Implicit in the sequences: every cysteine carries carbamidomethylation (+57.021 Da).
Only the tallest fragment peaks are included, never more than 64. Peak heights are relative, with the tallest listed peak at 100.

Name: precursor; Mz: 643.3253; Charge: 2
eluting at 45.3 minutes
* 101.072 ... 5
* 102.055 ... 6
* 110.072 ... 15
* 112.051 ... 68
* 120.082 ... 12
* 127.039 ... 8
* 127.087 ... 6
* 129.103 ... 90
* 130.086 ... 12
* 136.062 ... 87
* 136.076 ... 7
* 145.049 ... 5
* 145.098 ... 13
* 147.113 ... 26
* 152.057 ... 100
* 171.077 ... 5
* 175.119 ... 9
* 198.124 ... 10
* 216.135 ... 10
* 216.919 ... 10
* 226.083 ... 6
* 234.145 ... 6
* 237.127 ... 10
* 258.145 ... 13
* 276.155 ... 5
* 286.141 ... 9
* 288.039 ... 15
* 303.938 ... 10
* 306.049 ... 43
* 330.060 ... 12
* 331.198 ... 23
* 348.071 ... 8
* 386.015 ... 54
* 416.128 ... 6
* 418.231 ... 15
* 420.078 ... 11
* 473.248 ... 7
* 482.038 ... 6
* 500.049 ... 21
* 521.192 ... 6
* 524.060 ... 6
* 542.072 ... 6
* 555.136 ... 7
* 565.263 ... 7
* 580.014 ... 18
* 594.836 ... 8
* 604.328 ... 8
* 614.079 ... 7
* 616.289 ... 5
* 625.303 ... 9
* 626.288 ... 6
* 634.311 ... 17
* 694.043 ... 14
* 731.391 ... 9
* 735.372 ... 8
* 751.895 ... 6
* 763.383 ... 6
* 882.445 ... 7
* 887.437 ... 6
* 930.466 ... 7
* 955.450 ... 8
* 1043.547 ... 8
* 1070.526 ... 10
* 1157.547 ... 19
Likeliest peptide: KSTSFMSVSPSK
ID confidence: 99%
Molecular formula: C55H92N14O19S
Calculated mass: 1284.6384 Da
Matched intensity: 26%
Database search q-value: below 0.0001
Order taken from the database: T3-S4, S7-V8
Matched peaks: {"immonium F": 120.082, "y1-18": 129.103, "y1-17": 130.086, "y1": 147.113, "b2-18": 198.124, "b2": 216.135, "y2": 234.145, "y3": 331.198, "y4": 418.231, "y6": 604.328, "y7": 735.372, "y8": 882.445, "b9": 955.450, "y10": 1070.526, "y11": 1157.547}

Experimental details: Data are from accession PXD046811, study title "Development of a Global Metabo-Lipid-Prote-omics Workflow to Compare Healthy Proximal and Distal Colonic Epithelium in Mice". Organism of origin: Mus musculus. The sample: genotype: wild type; health: healthy. Proteolysis: trypsin. Instrument used: Q Exactive HF-X. Fragmentation used: HCD.